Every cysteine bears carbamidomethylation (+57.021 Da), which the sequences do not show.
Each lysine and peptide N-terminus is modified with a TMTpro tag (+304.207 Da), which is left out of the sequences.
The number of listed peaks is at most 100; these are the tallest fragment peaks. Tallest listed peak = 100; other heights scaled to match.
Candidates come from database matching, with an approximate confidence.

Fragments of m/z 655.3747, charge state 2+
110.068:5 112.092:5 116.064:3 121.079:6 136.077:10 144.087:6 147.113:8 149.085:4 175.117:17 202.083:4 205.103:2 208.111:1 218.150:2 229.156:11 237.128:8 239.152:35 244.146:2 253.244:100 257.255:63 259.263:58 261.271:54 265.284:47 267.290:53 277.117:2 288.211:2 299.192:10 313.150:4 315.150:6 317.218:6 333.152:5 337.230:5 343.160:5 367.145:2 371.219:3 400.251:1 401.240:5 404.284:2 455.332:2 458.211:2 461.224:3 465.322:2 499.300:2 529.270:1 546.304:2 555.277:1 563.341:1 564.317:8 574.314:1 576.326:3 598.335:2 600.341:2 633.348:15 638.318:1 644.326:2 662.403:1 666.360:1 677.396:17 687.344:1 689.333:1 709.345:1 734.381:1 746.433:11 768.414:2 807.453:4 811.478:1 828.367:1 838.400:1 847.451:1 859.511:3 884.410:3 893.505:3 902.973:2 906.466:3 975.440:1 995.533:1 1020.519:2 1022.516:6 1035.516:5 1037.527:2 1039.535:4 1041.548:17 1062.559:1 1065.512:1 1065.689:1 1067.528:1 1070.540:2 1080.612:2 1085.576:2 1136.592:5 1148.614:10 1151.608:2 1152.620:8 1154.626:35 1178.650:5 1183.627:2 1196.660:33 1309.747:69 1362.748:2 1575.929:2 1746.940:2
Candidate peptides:
1. VNDLIEFR (0.90)
Theoretical neutral mass: 1308.7362 Da | Explained intensity: 16% | Bond coverage: 5 of 7 | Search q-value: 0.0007 | Measured neutral mass: 1308.735 Da | Stretches of unproven order: N2-D3, E6-F7
Peak annotations:
175.117,y(1)
564.317,y(4)
677.396,y(5)
906.466,y(7)
404.284,b(1)
633.348,b(3)
746.433,b(4)
859.511,b(5)
546.304,y(4)-H2O
1309.747,prec

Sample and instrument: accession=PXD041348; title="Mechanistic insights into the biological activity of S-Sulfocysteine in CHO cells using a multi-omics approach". In terms of species, the sample is from Cricetulus griseus. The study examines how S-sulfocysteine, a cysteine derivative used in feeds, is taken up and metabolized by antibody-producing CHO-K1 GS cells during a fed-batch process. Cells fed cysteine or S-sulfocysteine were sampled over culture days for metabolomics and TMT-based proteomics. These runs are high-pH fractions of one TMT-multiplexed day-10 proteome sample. Recorded for this sample: run type: fraction series; strain: CHO-K1 GS; material: cells; extract: tryptic peptides, high pH reversed-phase fraction; fraction: fraction 3. Protein cleavage by trypsin. Data acquired on timsTOF Pro.